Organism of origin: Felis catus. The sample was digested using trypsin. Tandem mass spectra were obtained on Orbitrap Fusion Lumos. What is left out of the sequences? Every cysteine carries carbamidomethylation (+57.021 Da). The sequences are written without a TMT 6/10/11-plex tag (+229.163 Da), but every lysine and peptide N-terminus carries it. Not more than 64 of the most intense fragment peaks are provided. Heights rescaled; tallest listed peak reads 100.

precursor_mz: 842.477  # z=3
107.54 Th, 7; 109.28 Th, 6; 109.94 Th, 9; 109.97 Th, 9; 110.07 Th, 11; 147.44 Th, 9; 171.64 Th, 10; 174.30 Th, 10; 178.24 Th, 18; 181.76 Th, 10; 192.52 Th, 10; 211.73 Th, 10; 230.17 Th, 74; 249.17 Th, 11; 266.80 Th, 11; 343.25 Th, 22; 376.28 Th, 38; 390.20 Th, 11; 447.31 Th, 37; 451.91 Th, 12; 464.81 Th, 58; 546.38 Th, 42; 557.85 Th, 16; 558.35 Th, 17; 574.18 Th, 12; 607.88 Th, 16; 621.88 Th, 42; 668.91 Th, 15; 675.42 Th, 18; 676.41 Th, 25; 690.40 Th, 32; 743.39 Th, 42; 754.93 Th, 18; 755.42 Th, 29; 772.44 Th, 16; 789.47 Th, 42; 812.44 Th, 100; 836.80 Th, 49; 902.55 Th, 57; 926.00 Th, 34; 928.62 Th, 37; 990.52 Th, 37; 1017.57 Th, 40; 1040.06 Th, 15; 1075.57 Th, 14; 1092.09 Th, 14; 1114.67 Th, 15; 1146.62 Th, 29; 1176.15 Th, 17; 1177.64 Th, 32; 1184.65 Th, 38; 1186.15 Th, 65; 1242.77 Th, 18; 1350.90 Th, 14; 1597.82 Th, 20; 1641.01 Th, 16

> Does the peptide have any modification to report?
No, none.

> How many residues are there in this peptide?
16 residues.

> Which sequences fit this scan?
1. IIKDGEQHEDLNEVAK, 99%

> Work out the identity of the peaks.
812.44 = b10²⁺, 230.17 = cleaved tag, 464.81 = b4²⁺, 902.55 = y6, 836.80 = p-NH3³⁺, 621.88 = b7²⁺, 789.47 = y5, 546.38 = y3, 1017.57 = y7, 376.28 = y1, 928.62 = b4, 990.52 = b13²⁺, 447.31 = y2, 926.00 = b12²⁺, 690.40 = b8²⁺, 1146.62 = y8, 755.42 = b9²⁺ isotope, 343.25 = b1, 754.93 = b9²⁺, 675.42 = y4, 558.35 = b6²⁺ isotope, 772.44 = y5-NH3, 557.85 = b6²⁺, 1040.06 = b14²⁺, 1092.09 = y15²⁺, 1075.57 = b15²⁺, 110.07 = immonium H